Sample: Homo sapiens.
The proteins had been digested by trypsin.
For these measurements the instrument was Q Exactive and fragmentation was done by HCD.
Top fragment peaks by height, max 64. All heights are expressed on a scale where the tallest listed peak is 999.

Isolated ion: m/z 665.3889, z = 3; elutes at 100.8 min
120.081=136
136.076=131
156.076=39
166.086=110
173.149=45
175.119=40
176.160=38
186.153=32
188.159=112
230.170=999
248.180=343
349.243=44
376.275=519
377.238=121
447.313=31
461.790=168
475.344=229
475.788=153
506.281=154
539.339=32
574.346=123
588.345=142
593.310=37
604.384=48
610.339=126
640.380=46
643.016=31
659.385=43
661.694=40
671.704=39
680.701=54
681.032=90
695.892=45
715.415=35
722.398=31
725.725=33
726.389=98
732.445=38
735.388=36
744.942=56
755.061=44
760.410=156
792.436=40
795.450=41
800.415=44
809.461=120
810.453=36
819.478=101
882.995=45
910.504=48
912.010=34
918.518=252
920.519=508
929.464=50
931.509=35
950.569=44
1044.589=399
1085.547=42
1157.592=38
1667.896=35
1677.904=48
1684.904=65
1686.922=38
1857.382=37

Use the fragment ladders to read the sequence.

Since the precursor at m/z 665.3889 has charge 3+, its neutral mass is 1993.145 Da.

The y ions, taken from the C-terminus, build up from water plus a proton (19.018):
y1 376.275: +357.257 = K(+229.16)
y2 475.344: +99.069 = V
y3 604.384: +129.040 = E
y4 732.445: +128.061 = Q
y5 819.478: +87.033 = S
y7 1044.589: +225.111 = a gap consistent with P + Q
The last y ion falls 949.56 short of MH+, which corresponds to an unassigned stretch

b ladder, read from the N-terminal end, beginning with a proton (1.007):
b1 377.238: +376.231 = F with the terminal +229.16
b2 506.281: +129.043 = E
b3 593.310: +87.029 = S
b4 950.569: +357.259 = K(+229.16)

Partial sequence: (+229.16)-FESK(+229.16)[225.111 Da]SQEVK(+229.16).

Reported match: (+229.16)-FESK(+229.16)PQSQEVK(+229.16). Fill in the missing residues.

225.111 = PQ (calculated 225.111)
The whole peptide comes to 1993.145 Da, against 1993.145 measured.

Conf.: firm
Annotated peaks: 376.275 y1, 475.344 y2, 604.384 y3, 732.445 y4, 819.478 y5, 1044.589 y7, 744.942 y9²⁺, 809.461 y10²⁺, 377.238 b1, 506.281 b2, 593.310 b3, 950.569 b4, 475.788 b4²⁺, 588.345 b6²⁺, 695.892 b8²⁺, 760.410 b9²⁺, 715.415 y4-NH3, 349.243 a1, 659.385 p-H2O³⁺, 120.081 F immonium, 230.170 intact tag